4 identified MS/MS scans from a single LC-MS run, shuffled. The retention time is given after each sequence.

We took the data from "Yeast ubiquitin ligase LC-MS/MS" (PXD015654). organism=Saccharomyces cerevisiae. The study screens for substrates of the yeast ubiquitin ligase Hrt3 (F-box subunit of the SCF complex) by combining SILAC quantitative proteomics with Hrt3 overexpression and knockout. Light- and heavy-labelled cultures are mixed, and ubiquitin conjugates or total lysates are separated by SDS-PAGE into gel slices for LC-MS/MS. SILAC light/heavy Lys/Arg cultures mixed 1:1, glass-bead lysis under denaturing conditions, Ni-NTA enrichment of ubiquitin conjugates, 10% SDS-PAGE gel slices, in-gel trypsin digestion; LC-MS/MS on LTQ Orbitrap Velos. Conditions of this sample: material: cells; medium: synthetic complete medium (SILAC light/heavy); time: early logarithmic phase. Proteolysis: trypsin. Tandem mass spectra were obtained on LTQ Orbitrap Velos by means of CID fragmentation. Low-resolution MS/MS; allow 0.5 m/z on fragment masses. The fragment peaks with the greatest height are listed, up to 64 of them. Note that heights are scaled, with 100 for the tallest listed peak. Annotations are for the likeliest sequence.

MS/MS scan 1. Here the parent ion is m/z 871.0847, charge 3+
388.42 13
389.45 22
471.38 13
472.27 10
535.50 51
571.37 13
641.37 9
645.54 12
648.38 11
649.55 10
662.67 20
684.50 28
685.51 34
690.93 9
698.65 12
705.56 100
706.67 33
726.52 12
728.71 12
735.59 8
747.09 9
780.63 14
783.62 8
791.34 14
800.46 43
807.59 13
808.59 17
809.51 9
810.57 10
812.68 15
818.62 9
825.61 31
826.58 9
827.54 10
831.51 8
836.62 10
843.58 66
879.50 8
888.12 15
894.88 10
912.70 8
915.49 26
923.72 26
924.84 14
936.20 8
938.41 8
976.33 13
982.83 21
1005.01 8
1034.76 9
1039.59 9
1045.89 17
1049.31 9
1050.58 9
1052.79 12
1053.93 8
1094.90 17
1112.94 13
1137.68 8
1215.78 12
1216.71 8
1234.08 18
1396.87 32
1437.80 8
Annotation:
- 388.42: y3 +LQK
- 535.50: y4 +F
- 705.56: y6 +GL
- 836.62: y7 +M
- 923.72: y8 +S
- 1052.79: y9 +E
- 1215.78: y10 +Y
- 825.61: b7
- 912.70: b8 +S
- 1396.87: b12
- 780.63: b13++ +Y
- 982.83: b17++
- 1112.94: b19++ +LF
- 818.62: y7-H2O
- 1034.76: y9-H2O
- 807.59: b7-H2O
- 1137.68: b10-H2O
- 706.67: y6 iso1
- 826.58: b7 iso1
- 924.84: y8 iso1
- 1053.93: y9 iso1
- 1216.71: y10 iso1
Proposed peptide: FANESLYSNEQLYESMGLFLQK - firm, 99%
RT (min): 54.8

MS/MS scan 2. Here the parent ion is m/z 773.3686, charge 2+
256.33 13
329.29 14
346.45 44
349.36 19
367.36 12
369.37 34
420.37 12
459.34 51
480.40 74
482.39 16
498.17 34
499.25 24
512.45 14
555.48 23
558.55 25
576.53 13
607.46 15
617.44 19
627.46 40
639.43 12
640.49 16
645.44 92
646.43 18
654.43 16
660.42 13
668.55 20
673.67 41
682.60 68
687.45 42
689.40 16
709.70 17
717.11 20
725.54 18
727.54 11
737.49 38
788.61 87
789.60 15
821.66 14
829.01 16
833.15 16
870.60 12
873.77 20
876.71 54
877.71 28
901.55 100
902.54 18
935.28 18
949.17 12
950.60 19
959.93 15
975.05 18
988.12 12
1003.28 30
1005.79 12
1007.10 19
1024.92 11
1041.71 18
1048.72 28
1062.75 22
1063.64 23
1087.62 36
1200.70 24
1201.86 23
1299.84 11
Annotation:
- 346.45: y3 +NGR
- 459.34: y4 +L
- 558.55: y5 +V
- 673.67: y6 +D
- 788.61: y7 +D
- 901.55: y8 +L
- 1048.72: y9 +F
- 682.60: y12++ +PSM
- 367.36: b4
- 498.17: b5 +M
- 645.44: b6 +F
- 1087.62: b10
- 1200.70: b11 +L
- 329.29: y3-NH3
- 349.36: b4-H2O
- 480.40: b5-H2O
- 627.46: b6-H2O
- 617.44: a6
- 646.43: b6 iso1
- 789.60: y7 iso1
- 902.54: y8 iso1
- 1201.86: b11 iso1
Proposed peptide: (-17.03)-QAPSMFLDDVLNGR - firm, 99%
RT (min): 56.3

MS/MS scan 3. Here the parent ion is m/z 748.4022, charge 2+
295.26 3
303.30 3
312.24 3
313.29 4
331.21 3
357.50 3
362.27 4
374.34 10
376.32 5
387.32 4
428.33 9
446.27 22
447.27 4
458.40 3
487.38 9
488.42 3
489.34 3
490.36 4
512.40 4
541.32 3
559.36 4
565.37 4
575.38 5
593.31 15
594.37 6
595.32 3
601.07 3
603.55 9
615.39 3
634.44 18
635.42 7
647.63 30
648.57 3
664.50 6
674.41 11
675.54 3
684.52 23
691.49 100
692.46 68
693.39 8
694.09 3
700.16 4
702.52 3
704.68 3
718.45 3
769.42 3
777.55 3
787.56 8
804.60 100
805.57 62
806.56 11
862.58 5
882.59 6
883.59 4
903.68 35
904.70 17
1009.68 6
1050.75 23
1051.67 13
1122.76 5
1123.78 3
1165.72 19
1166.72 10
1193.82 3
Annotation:
- 374.34: y3 +AQR
- 487.38: y4 +I
- 634.44: y5 +F
- 691.49: y6 +G
- 804.60: y7 +I
- 903.68: y8 +V
- 1050.75: y9 +F
- 1165.72: y10 +D
- 647.63: y11++ +K
- 331.21: b3 +SDK
- 446.27: b4 +D
- 593.31: b5 +F
- 862.58: b8 +VIG
- 1009.68: b9 +F
- 1122.76: b10 +I
- 1193.82: b11 +A
- 313.29: b3-H2O
- 428.33: b4-H2O
- 575.38: b5-H2O
- 674.41: b6-H2O
- 565.37: a5
- 777.55: a7
- 787.56: y7-NH3 or b7-H2O
- 447.27: b4 iso1
- 488.42: y4 iso1
- 594.37: b5 iso1
- 635.42: y5 iso1
- 904.70: y8 iso1
- 1051.67: y9 iso1
- 1123.78: b10 iso1
- 1166.72: y10 iso1
Proposed peptide: SDKDFVIGFIAQR - firm, 99%
RT (min): 44.1

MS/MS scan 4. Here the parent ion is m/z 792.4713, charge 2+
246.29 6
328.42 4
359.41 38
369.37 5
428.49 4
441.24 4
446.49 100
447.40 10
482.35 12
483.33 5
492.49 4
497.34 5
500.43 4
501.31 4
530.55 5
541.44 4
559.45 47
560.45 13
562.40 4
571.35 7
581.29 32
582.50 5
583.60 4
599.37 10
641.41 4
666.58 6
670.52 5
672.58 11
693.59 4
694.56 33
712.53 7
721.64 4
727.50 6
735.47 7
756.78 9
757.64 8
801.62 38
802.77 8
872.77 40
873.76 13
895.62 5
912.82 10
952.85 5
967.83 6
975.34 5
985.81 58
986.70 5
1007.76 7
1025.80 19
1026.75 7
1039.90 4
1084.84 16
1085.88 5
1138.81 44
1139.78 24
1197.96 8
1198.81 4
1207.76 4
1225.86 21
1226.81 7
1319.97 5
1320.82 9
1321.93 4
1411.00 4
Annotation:
- 246.29: y2 +AR
- 359.41: y3 +L
- 446.49: y4 +S
- 559.45: y5 +I
- 672.58: y6 +I
- 801.62: y7 +E
- 872.77: y8 +A
- 985.81: y9 +I
- 1084.84: y10 +V
- 1197.96: y11 +L
- 500.43: b5
- 599.37: b6 +V
- 712.53: b7 +I
- 912.82: b9 +AE
- 1025.80: b10 +I
- 1138.81: b11 +I
- 1225.86: b12 +S
- 541.44: y5-H2O
- 967.83: y9-H2O
- 369.37: b4-H2O
- 482.35: b5-H2O
- 694.56: b7-H2O
- 1007.76: b10-H2O
- 1207.76: b12-H2O
- 1320.82: b13-H2O
- 447.40: y4 iso1
- 483.33: b5-H2O iso1
- 560.45: y5 iso1
- 802.77: y7 iso1
- 873.76: y8 iso1
- 986.70: y9 iso1
- 1026.75: b10 iso1
- 1085.88: y10 iso1
- 1139.78: b11 iso1
- 1198.81: y11 iso1
- 1226.81: b12 iso1
Proposed peptide: SVAELVIAEIISLAR - firm, 99%
RT (min): 59.2